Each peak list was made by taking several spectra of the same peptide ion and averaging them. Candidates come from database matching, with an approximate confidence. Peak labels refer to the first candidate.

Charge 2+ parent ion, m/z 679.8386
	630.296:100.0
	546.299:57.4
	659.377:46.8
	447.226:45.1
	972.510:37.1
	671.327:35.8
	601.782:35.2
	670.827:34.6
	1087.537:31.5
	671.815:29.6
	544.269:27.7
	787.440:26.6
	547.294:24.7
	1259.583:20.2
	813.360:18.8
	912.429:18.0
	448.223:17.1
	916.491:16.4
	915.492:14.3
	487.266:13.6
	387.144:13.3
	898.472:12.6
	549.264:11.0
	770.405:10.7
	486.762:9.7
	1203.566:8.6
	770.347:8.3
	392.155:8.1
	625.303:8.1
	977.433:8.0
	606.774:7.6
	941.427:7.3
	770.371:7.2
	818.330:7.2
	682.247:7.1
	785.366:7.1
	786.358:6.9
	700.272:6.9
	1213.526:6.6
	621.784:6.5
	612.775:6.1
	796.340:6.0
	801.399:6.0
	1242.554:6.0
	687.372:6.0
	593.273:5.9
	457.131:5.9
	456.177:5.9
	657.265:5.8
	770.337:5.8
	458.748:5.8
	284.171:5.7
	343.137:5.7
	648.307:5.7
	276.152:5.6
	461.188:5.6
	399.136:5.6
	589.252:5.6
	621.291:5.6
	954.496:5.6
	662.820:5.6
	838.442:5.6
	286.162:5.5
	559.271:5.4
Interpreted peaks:
y2 +HK 284.171
y3 +Y 447.226
y4 +V 546.299
y5 +L 659.377
y6 +Q 787.440
y7 +Q 915.492
y8 +G 972.510
y8++ 486.762
y9 +N[Deamidated] 1087.537
y9++ 544.269
y10++ +D 601.782
y11 +G 1259.583
y11++ 630.296
b4 387.144
b7 +GQQ 700.272
b8 +L 813.360
b9 +V 912.429
b11++ +YH 606.774
y6-NH3 770.405
y7-NH3 898.472
y10-NH3++ 593.273
y11-NH3 1242.554
y11-H2O++ 621.291
y11-NH3++ 621.784
b8-NH3 796.340
a8 785.366
p-H2O++ 670.827
p-NH3++ 671.327
y3 isotope 448.223
y4 isotope 547.294
a8 isotope 786.358
y7 isotope 916.491
Potential peptides:
1. VGDN[Deamidated]GQQLVYHK | 99%
Molecular formula: C59H91N17O20
Theoretical neutral mass: 1357.6626 Da
Matched intensity: 75%
Bond coverage: 11 of 11
Residues the ladder does not order: none

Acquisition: In terms of species, the sample is from Zea mays. Fragmentation was carried out by CID.